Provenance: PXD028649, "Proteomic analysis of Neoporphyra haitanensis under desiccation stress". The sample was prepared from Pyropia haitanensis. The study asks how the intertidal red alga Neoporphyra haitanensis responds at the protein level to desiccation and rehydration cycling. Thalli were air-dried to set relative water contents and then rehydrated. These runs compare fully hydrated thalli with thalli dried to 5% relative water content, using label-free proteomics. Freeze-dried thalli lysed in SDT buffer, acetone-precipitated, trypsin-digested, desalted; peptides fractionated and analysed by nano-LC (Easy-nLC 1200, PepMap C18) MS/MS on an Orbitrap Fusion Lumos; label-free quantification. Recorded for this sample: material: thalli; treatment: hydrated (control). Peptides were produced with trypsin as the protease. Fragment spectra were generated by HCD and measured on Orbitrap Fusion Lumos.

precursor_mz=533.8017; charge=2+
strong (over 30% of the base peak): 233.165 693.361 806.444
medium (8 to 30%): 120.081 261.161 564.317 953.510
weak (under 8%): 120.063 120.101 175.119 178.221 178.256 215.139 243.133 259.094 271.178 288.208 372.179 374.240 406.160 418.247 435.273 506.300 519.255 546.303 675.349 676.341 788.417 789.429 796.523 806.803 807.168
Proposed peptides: {"LFIEEFLR": 0.99}
Mods: none | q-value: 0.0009 | Observed mass: 1065.589 Da | Order not shown by the fragments: none
Peaks accounted for: 175.119: y1, 288.208: y2, 435.273: y3, 564.317: y4, 693.361: y5, 806.444: y6, 953.510: y7, 261.161: b2, 374.240: b3, 271.178: y2-NH3, 418.247: y3-NH3, 546.303: y4-H2O, 675.349: y5-H2O, 676.341: y5-NH3, 789.429: y6-NH3, 233.165: a2, 215.139: internal IE-CO, 243.133: internal IE, 259.094: internal EE, 372.179: internal IEE, 406.160: internal EEF, 120.081: imm(F)